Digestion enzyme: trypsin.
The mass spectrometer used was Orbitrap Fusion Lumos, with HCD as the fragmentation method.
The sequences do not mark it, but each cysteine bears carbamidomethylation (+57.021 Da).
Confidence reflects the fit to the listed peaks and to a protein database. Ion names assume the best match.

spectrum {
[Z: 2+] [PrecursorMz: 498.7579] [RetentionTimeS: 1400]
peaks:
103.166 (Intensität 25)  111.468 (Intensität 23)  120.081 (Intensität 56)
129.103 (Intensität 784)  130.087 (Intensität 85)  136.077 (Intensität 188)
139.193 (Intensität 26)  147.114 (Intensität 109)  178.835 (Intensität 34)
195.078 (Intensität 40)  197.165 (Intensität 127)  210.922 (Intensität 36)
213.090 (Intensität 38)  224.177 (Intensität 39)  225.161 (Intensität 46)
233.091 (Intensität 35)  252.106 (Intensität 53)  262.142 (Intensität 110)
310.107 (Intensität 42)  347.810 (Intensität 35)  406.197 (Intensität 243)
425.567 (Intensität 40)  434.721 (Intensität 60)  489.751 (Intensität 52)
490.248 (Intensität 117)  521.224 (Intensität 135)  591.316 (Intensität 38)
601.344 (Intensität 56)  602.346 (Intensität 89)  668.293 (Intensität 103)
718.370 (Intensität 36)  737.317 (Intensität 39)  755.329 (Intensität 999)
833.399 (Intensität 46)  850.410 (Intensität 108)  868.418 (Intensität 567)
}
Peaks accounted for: y1 = 147.114, y2 = 262.142, y4 = 406.197, y5 = 521.224, y6 = 668.293, y7 = 755.329, y8 = 868.418, b5 = 591.316, b8 = 850.410, y1-H2O = 129.103, y1-NH3 = 130.087, y5-H2O^2+ = 252.106, y7-H2O = 737.317, b2-H2O = 224.177, b2-NH3 = 225.161, p-H2O^2+ = 489.751, p-NH3^2+ = 490.248, Imm-F = 120.081
Matches:
1. KISFDGSDK, very strong, 99%
Precursor mass error: +8.9 ppm; Explained intensity: 79%; Bonds covered: 7 of 8; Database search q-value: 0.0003; Precursor neutral mass: 995.501 Da; Order not shown by the fragments: G6-S7